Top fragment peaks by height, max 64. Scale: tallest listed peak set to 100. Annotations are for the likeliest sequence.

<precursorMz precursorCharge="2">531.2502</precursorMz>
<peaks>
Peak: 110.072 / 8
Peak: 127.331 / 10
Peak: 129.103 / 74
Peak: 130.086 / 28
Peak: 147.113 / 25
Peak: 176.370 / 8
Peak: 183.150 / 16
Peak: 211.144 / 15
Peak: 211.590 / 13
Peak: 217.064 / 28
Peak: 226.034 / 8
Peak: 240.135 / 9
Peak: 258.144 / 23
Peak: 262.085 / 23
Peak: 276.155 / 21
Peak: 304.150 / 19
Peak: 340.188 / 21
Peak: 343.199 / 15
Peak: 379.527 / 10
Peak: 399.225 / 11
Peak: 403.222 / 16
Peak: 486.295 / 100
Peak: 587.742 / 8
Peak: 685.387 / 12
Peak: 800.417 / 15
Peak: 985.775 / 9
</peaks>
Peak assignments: 147.113: y1, 276.155: y2, 486.295: y4, 685.387: y6, 343.199: y6++, 800.417: y7, 262.085: b2, 129.103: y1-H2O, 130.086: y1-NH3, 258.144: y2-H2O, 183.150: internal PL-CO, 211.144: internal PL, 340.188: internal PLE
Interpretation: M[+15.9949]NDAQPLEK [99%]
PTMs: oxidation on M1 | Elemental formula: C43H72N12O17S | Share of listed intensity explained: 71% | Cleavages seen: 5 of 8 | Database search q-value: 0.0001 | Protein: Protein-arginine kinase (mcsB, P37570) | Protein positions: 77-85 | Species: Bacillus subtilis | Precursor neutral mass: 1060.486 Da | Order taken from the database: M1-N2, A4-Q5, P6-L7

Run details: The material is from Bacillus subtilis subsp. subtilis str. 168. Experimental condition: strain: 168. Digestion enzyme: trypsin. Run on Q Exactive.